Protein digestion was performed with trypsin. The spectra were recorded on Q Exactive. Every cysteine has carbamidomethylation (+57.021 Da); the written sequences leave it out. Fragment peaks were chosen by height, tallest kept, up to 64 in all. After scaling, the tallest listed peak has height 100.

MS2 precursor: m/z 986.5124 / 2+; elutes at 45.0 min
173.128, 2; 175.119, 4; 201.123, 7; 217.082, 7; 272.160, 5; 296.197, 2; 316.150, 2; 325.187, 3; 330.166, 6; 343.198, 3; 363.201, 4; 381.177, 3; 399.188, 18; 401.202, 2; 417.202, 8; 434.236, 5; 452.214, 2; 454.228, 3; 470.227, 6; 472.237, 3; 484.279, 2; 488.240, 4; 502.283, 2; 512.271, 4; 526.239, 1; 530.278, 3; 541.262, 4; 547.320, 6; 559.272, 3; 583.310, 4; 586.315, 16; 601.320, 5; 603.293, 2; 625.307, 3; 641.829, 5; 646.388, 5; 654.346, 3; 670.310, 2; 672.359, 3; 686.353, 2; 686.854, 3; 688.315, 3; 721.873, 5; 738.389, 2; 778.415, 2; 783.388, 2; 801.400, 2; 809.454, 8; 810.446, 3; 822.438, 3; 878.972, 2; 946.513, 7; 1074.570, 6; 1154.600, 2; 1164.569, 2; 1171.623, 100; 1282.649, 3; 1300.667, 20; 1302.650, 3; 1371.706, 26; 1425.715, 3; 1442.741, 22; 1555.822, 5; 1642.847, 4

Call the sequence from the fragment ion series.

The precursor ion (m/z 986.5124, charge 2+) has a neutral mass of 1971.010 Da.

y series, read from the C-terminus, beginning at water plus a proton (19.018):
y1 175.119: +156.101 = R
y3 363.201: +188.082 = maybe S + T; order not shown
y4 434.236: +71.035 = A
y5 547.320: +113.084 = L/I
y6 646.388: +99.068 = V
y7 809.454: +163.066 = Y
y8 946.513: +137.059 = H
y? 1074.570: +128.057 = maybe Q, or A + G; order not shown
y? 1171.623: +97.053 = P
y? 1300.667: +129.044 = E
y? 1371.706: +71.039 = A
y? 1442.741: +71.035 = A
y? 1555.822: +113.081 = L/I
y? 1642.847: +87.025 = S
From the last y ion up to MH+: 329.17 = an unassigned stretch

Starting from a proton (1.007), the b series reads from the N-terminus:
b2 217.082: +216.075 = maybe D + T, or E + S; order not shown
b3 330.166: +113.084 = L/I
b4 417.202: +87.036 = S
b5 530.278: +113.076 = L/I
b6 601.320: +71.042 = A
b7 672.359: +71.039 = A
b8 801.400: +129.041 = E
b? 1425.715: +624.315 = an unassigned stretch

That gives <gap 216.075>LSLAAEP<gap 128.057>HYVLA<gap 188.082>R; these steps do not settle the rest. L = Leu or Ile.

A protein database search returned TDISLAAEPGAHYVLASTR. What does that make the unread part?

216.075: TD, 216.075 by calculation
128.057: GA, 128.059 by calculation
188.082: ST, 188.080 by calculation
Its calculated mass is 1971.006 Da, and the precursor gives 1971.010.

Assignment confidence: secure, 99%
Peak annotations:
- internal IS-CO, 173.128
- y1, 175.119
- internal IS, 201.123
- b2, 217.082
- internal SLA, 272.160
- internal DIS, 316.150
- b3, 330.166
- internal SLAA, 343.198
- y3, 363.201
- b4-H2O, 399.188
- b4, 417.202
- y4, 434.236
- b5-H2O, 512.271
- internal PGAHY, 526.239
- b5, 530.278
- y5, 547.320
- b6-H2O, 583.310
- y11++, 586.315
- b6, 601.320
- internal PGAHYV, 625.307
- y12-H2O++, 641.829
- y6, 646.388
- b7-H2O, 654.346
- b7, 672.359
- y13++, 686.353
- y13++ isotope, 686.854
- y14++, 721.873
- y15++, 778.415
- b8-H2O, 783.388
- b8, 801.400
- y7, 809.454
- y8, 946.513
- y10, 1074.570
- y11-NH3, 1154.600
- y11, 1171.623
- y12-H2O, 1282.649
- y12, 1300.667
- y13, 1371.706
- b14, 1425.715
- y14, 1442.741
- y15, 1555.822
- y16, 1642.847